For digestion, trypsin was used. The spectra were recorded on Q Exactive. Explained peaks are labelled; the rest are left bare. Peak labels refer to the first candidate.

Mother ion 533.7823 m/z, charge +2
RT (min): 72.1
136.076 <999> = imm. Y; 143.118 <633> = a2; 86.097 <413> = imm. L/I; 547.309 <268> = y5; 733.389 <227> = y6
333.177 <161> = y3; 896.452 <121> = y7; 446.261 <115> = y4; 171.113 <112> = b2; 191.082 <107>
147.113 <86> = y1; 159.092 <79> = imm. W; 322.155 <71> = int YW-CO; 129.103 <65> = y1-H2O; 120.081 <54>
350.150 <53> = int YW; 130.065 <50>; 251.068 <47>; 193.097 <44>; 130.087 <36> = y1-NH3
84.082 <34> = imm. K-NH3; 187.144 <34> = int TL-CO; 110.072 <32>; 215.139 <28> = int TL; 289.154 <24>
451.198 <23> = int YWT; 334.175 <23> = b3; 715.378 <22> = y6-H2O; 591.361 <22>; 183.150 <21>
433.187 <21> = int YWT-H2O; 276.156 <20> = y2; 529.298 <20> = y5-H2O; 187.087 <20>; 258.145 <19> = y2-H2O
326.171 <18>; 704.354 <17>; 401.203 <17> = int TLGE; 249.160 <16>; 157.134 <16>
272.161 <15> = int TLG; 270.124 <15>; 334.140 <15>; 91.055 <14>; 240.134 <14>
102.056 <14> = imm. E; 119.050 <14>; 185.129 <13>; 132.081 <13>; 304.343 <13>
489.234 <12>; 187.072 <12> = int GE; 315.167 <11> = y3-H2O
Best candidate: GLYWTLGEK
Certainty: 99%
Elemental formula: C51H75N11O14
Calculated mass: 1065.5495 Da
Mass error: +0.5 ppm
Explained intensity: 86%
Bonds covered: 7 of 8
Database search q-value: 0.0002
Neutral mass: 1065.550 Da